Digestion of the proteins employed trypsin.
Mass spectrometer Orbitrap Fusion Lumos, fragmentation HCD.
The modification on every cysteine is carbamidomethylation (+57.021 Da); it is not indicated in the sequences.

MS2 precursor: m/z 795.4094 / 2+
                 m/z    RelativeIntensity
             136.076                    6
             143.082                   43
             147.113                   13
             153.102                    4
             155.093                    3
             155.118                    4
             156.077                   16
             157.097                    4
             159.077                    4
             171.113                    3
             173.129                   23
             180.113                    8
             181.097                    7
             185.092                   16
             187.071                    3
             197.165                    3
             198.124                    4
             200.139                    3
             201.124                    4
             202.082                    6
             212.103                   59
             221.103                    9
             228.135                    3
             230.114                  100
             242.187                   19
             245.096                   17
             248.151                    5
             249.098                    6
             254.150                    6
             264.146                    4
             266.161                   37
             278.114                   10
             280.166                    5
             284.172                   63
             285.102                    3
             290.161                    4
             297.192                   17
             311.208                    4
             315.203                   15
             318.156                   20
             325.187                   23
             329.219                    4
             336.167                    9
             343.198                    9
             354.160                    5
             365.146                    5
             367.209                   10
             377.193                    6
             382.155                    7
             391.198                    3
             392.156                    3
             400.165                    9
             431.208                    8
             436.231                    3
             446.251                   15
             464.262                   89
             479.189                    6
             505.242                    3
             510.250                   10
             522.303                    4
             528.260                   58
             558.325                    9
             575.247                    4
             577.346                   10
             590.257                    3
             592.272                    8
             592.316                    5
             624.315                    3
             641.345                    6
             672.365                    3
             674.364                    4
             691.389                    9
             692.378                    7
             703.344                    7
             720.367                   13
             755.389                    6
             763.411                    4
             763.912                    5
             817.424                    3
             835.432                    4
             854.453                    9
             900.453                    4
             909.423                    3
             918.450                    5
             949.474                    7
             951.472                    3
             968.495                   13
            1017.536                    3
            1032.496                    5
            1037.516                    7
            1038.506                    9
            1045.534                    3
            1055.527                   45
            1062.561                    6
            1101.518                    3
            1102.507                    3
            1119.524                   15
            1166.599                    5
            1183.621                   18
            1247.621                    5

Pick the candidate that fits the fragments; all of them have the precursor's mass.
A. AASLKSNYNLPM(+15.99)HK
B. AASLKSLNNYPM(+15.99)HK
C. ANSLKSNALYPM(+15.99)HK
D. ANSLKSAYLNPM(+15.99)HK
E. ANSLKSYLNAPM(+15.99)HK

The answer is AASLKSNYNLPM(+15.99)HK, option A.

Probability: 99%
Fragment ions: 136.076 (imm(Y)); 143.082 (b2); 147.113 (y1); 159.077 (internal AS); 173.129 (internal SL-CO); 200.139 (internal NL-CO); 201.124 (internal SL); 202.082 (internal SN); 212.103 (b3-H2O); 228.135 (internal NL); 230.114 (b3); 242.187 (internal LK); 245.096 (internal PM(+15.99)); 266.161 (y2-H2O); 278.114 (internal NY); 284.172 (y2); 285.102 (internal M(+15.99)H); 311.208 (internal SLK-H2O); 315.203 (a4); 325.187 (b4-H2O); 329.219 (internal SLK); 343.198 (b4); 365.146 (internal SNY); 367.209 (y3-CH4SO); 382.155 (internal PM(+15.99)H); 391.198 (internal YNL); 392.156 (internal NYN); 431.208 (y3); 464.262 (y4-CH4SO); 479.189 (internal SNYN); 505.242 (internal NYNL); 510.250 (y4-H2O); 528.260 (y4); 558.325 (b6); 577.346 (y5-CH4SO); 592.316 (y10-CH4SO++); 624.315 (y10++); 641.345 (y5); 672.365 (b7); 691.389 (y6-CH4SO); 755.389 (y6); 763.411 (precursor-CH4SO++); 763.912 (precursor-CH4SO++ isotope); 817.424 (b8-H2O); 835.432 (b8); 854.453 (y7-CH4SO); 918.450 (y7); 949.474 (b9); 968.495 (y8-CH4SO); 1032.496 (y8); 1045.534 (b10-NH3); 1055.527 (y9-CH4SO); 1062.561 (b10); 1101.518 (y9-H2O); 1102.507 (y9-NH3); 1119.524 (y9); 1183.621 (y10-CH4SO); 1247.621 (y10)